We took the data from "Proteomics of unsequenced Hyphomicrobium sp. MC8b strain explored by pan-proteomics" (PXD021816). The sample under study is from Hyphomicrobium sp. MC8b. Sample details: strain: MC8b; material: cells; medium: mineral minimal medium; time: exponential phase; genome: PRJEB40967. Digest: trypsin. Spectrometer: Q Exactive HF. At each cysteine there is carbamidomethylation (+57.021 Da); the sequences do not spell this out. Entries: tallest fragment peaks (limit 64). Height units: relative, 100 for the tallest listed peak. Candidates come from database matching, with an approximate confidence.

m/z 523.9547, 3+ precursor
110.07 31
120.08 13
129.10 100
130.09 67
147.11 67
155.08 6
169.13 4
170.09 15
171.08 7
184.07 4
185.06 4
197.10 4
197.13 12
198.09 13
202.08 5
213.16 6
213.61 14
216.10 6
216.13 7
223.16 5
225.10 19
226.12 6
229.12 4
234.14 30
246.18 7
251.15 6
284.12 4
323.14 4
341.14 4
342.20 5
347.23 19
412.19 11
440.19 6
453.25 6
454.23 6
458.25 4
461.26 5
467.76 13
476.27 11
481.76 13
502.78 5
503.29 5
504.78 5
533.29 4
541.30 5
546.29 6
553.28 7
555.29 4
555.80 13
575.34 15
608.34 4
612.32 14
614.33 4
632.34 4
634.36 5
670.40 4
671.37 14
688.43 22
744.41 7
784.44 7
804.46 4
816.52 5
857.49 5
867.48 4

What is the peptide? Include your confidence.
GGTSHLGRPVFNTVK
Confidence in the match: 0.99

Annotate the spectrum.
147.11: y1+ +K | 246.18: y2+ +V | 347.23: y3+ +T | 608.34: y5+ +FN | 804.46: y7+ +PV | 634.36: y11++ | 216.10: b3+ +GGT | 440.19: b5+ +SH | 553.28: b6+ +L | 481.76: b10++ | 555.29: b11++ +F | 612.32: b12++ +N | 129.10: y1-H2O+ | 130.09: y1-NH3+ | 198.09: b3-H2O+ | 546.29: b11-H2O++ | 412.19: a5+ | 110.07: imm. H | 120.08: imm. F

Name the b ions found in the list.
b3, b5, b6, b10, b11 and b12.

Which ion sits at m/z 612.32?
That's b12++ at m/z 612.32, in other words the first 12 residues (GGTSHLGRPVFN), charge 2+.

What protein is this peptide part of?
Succinate--CoA ligase [ADP-forming] subunit alpha (sucD, A0A1I7NRM8, Hyphomicrobium facile), residues 44 to 58; the same sequence is also encoded elsewhere (other genes: 1).

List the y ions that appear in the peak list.
y1, y2, y3, y5, y7 and y11.